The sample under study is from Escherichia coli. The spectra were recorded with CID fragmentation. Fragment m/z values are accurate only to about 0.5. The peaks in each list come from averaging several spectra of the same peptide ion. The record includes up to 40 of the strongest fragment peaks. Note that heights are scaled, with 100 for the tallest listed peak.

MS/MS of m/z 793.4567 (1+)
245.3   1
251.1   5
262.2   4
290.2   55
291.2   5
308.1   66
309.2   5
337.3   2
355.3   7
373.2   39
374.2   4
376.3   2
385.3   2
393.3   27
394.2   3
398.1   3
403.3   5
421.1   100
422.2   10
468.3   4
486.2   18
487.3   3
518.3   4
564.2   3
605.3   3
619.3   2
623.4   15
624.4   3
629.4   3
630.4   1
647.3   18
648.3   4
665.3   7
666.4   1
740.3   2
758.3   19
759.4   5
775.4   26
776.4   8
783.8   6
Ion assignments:
b3-H2O: 290.2
b3: 308.1
y3: 373.2
y3+i: 374.2
a4: 393.3
b4: 421.1
b4+i: 422.2
y4: 486.2
y4+i: 487.3
y5: 623.4
y5+i: 624.4
b6: 647.3
b6+i: 648.3
precursor-H2O: 775.4
Suggested sequence: GLHLPEK
Match probability: 99%
PTMs: none; Monoisotopic mass: 792.4494 Da; Bond coverage: 4 of 6; Protein match: Malate synthase A (aceB, P08997); Species: Escherichia coli; Residues whose order the peaks leave open: G1-L2, P5-E6